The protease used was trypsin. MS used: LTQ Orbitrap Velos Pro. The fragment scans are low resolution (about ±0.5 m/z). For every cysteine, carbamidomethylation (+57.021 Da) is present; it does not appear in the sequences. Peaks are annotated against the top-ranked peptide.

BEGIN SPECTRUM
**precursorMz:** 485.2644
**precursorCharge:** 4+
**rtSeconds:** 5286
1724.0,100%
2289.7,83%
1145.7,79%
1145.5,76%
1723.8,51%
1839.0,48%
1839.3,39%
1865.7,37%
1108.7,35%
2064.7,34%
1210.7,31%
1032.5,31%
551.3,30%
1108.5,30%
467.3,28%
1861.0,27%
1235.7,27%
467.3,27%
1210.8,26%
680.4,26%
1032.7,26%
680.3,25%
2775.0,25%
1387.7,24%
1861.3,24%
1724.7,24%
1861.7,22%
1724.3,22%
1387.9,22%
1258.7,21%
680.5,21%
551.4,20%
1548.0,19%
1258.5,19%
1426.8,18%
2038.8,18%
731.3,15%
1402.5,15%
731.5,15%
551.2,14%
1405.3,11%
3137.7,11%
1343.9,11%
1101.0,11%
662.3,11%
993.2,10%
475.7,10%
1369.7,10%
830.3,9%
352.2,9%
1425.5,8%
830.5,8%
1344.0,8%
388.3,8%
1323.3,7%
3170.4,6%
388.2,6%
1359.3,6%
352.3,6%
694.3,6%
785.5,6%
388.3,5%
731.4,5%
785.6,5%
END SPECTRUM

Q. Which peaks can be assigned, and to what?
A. 388.3 = y3, 551.3 = y4, 680.4 = y5, 1108.7 = y9, 1724.0 = y14, 1839.0 = y15, 352.2 = b3, 731.3 = b6, 830.3 = b7, 1032.5 = b9, 1145.7 = b10, 1258.7 = b11, 1387.7 = b12, 694.3 = b12++, 662.3 = y5-H2O, 1369.7 = b12-H2O

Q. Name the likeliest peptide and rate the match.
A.
1. VDHIEHVSDLLEYLKK 0.99

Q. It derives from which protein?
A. thioredoxin-dependent peroxiredoxin (TS59_0054, A0AAE2EJN1, Mycoplasma mycoides), residues 132 to 147.

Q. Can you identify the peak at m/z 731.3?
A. m/z 731.3 is assigned as b6, that is, the first 6 residues (VDHIEH), charge 1+.

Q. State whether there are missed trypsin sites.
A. 1, after K15.

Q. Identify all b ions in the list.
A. b3, b6, b7, b9, b10, b11 and b12.